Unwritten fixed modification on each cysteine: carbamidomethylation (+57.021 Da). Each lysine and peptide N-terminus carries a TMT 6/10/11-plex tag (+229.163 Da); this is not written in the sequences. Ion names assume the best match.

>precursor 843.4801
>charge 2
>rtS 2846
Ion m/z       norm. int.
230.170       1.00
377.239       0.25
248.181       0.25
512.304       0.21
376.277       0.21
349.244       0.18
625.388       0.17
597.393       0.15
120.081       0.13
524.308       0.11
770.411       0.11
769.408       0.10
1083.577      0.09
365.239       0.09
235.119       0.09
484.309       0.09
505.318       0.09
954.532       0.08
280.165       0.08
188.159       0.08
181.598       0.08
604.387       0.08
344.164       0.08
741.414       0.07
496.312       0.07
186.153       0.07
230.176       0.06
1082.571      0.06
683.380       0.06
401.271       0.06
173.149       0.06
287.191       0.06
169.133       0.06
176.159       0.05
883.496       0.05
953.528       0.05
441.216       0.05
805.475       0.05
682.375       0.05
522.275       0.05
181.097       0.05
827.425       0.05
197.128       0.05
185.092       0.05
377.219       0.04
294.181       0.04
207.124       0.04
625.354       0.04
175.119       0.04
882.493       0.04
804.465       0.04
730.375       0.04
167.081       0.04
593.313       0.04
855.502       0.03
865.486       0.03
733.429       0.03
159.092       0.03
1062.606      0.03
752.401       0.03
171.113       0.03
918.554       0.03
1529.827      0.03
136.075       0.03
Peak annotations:
m/z 376.277: y1 +K
m/z 505.318: y2 +E
m/z 604.387: y3 +V
m/z 733.429: y4 +E
m/z 804.465: y5 +A
m/z 377.239: b1 +F
m/z 524.308: b2 +F
m/z 625.354: b3 +T
m/z 682.375: b4 +G
m/z 769.408: b5 +S
m/z 882.493: b6 +L
m/z 953.528: b7 +A
m/z 1082.571: b8 +E
m/z 349.244: a1
m/z 496.312: a2
m/z 741.414: a5
m/z 120.081: immonium F
m/z 230.170: intact tag
Top hit: FFTGSLAEVEK
Match probability: 0.99
Elemental formula: C73[13C]8H126N14[15N]2O22; Calculated monoisotopic mass: 1684.9442 Da; Precursor error: +0.9 ppm; Explained intensity: 46%; Protein's organism: Rattus norvegicus

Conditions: This one is from Rattus norvegicus. Sample conditions: material: whole brain. Protease: trypsin. Instrument used: Orbitrap Fusion. Fragmentation used: HCD.